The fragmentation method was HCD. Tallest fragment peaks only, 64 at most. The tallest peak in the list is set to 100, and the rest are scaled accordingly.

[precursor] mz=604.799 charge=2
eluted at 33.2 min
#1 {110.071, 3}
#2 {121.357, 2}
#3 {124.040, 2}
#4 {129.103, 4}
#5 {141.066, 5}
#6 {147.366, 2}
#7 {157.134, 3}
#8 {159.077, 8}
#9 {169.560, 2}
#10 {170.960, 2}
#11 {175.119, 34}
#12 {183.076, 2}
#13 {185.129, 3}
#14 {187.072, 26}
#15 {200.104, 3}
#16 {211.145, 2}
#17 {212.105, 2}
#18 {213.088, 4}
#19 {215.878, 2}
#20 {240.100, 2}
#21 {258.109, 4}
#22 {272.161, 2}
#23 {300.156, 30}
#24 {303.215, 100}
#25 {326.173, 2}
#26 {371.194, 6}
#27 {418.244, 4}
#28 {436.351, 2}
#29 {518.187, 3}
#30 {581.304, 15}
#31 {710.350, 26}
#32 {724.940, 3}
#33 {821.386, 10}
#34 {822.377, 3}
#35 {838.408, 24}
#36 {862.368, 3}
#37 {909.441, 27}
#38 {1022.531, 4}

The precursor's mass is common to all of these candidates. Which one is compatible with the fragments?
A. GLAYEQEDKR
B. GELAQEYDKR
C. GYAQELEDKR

Choose B, GELAQEYDKR.

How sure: 99%
Assigned peaks:
175.119 → y(1)
303.215 → y(2)
418.244 → y(3)
581.304 → y(4)
710.350 → y(5)
838.408 → y(6)
909.441 → y(7)
1022.531 → y(8)
187.072 → b(2)
300.156 → b(3)
371.194 → b(4)
821.386 → y(6)-NH3
159.077 → a(2)
272.161 → a(3)
157.134 → int(LA-CO)
185.129 → int(LA)
200.104 → int(AQ)
240.100 → int(QE-H2O)
258.109 → int(QE)